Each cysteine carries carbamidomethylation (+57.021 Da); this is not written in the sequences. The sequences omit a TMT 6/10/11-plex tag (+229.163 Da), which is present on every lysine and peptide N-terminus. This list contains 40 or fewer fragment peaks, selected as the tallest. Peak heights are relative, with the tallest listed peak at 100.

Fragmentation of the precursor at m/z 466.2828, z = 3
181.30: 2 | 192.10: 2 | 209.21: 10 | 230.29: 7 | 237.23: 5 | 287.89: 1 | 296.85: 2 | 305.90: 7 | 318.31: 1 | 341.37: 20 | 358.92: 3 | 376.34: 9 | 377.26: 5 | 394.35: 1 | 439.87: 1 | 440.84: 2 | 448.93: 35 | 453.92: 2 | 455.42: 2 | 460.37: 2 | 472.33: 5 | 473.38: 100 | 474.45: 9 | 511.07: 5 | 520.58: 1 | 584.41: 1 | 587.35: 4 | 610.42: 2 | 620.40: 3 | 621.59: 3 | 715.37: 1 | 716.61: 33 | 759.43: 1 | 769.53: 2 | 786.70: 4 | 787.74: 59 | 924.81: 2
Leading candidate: FPIEAHPK
Chance of being right: 99%
Elemental formula: C61[13C]8H107N13[15N]2O15
Theoretical neutral mass: 1395.8280 Da
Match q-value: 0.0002
Stretches of unproven order: P2-I3
Fragment ions: y2^2 = 237.23, y3^2 = 305.90, y4^2 = 341.37, b4^2 = 358.92, y1 = 376.34, p-H2O^3 = 460.37, y2 = 473.38, y7^2 = 511.07, b3 = 587.35, b4 = 716.61, b5 = 787.74

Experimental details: Sample organism: Paratrimastix pyriformis. Differential centrifugation fractions (9 pellets plus cytosol); SP3 trypsin digestion; TMT10plex labelling; pooled and high-pH reversed-phase fractionated into 8 fractions; nanoLC on 50 cm EASY-Spray column, Orbitrap Fusion SPS-MS3. Experimental condition: material: cells; tmt channels: differential centrifugation subcellular fractions (LOPIT). Proteins were cut into peptides with trypsin. Spectra from Orbitrap Fusion, fragmentation method CID. The fragment scans are low resolution (about ±0.5 m/z).